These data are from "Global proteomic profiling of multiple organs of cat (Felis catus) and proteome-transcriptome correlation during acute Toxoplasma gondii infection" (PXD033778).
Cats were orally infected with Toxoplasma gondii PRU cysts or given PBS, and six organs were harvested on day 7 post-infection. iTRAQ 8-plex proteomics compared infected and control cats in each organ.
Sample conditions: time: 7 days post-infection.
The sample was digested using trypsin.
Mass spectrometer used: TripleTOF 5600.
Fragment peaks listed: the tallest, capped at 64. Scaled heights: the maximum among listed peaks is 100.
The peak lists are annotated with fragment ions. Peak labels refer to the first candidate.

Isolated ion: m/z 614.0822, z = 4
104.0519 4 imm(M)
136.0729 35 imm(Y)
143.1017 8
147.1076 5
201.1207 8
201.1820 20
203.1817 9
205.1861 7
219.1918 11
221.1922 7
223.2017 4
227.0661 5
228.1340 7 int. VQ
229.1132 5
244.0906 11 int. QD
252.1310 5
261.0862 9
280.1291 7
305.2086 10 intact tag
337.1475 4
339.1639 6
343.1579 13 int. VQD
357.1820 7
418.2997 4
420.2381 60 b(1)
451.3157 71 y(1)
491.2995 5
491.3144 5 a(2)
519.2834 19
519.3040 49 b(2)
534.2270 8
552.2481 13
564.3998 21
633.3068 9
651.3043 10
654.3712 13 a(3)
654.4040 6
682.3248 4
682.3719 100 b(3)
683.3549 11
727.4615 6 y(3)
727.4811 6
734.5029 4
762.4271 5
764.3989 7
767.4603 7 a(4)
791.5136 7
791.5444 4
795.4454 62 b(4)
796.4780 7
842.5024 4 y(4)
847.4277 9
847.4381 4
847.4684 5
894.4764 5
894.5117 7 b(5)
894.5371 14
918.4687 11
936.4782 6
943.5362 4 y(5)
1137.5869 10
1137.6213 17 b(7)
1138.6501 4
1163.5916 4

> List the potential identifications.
{"[iTRAQ8plex]-DVYIVQDLMETDLYK[iTRAQ8plex]": "95%"}

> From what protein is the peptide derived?
Mitogen-activated protein kinase (MAPK3, A0ABI7ZVT5), residues 117 to 131.

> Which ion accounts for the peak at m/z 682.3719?
For m/z 682.3719, the assignment is b(3): the first 3 residues (DVY), charge 1+.